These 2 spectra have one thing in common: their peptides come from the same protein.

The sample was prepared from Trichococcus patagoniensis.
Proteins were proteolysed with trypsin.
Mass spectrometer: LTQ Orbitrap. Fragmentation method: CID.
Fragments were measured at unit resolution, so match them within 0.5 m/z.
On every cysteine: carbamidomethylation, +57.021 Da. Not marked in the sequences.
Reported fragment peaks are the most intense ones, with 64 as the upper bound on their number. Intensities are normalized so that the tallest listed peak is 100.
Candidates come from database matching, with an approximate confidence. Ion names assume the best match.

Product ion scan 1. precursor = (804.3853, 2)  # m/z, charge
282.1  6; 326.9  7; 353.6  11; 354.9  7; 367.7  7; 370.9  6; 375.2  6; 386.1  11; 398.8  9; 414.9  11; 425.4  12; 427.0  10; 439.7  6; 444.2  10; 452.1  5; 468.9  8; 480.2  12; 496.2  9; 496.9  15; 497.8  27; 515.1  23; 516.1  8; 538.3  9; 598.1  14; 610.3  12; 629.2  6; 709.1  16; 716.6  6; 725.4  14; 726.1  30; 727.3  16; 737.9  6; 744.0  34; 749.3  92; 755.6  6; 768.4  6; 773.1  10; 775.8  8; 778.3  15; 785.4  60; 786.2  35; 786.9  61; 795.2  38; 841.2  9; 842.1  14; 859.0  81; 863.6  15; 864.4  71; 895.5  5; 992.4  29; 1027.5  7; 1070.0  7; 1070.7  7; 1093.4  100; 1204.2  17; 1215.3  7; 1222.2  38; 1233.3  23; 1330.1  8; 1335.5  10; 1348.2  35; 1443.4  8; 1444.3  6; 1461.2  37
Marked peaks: 375.2 -> y(3), 386.1 -> b(4), 496.9 -> b(5)-H2O, 497.8 -> b(5)-NH3, 515.1 -> b(5), 516.1 -> b(5) 13C, 538.3 -> y(4) or y(9)-H2O^2, 598.1 -> b(6)-H2O, 725.4 -> y(12)^2, 726.1 -> b(7)-H2O, 727.3 -> b(7)-H2O 13C, 744.0 -> b(7), 749.3 -> y(6), 775.8 -> y(13)^2, 795.2 -> precursor-H2O^2, 841.2 -> b(8)-H2O, 842.1 -> b(8)-NH3, 859.0 -> b(8), 864.4 -> y(7), 992.4 -> y(8), 1070.0 -> b(10), 1093.4 -> y(9), 1204.2 -> y(10)-H2O, 1215.3 -> b(11)-H2O, 1222.2 -> y(10), 1233.3 -> b(11), 1335.5 -> y(11), 1348.2 -> b(12), 1443.4 -> b(13)-H2O, 1461.2 -> b(13)
Top hit: GTNLETQDPNYDIK
Conf.: almost certain, 99%

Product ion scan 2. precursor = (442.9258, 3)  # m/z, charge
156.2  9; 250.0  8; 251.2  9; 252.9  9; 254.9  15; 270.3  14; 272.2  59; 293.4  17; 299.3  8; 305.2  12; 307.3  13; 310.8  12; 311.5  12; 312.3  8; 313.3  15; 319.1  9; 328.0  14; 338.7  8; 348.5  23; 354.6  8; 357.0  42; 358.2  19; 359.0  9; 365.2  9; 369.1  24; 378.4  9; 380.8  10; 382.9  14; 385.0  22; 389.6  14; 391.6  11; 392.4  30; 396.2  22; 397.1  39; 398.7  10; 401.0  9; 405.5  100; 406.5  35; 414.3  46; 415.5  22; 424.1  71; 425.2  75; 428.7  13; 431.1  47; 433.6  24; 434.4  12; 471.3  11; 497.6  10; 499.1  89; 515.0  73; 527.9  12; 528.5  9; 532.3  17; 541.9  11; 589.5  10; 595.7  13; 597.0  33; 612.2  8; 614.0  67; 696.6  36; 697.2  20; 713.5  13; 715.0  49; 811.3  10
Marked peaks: 254.9 -> y(2)-NH3, 272.2 -> y(2), 357.0 -> y(6)^2, 385.0 -> y(3), 405.5 -> b(8)-H2O^2, 414.3 -> b(8)^2, 499.1 -> y(4), 515.0 -> b(5), 612.2 -> y(5), 614.0 -> b(6), 715.0 -> b(7)
Top hit: MNLGVVTLNIPR
Conf.: almost certain, 99%

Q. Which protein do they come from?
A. Ribonucleoside-triphosphate reductase class III catalytic subunit (C8U37_11194, A0A2T5IJN1).

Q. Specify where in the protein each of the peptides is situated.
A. GTNLETQDPNYDIK (364-377), MNLGVVTLNIPR (431-442).

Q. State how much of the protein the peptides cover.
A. That is 26 of 740 residues, so 4%.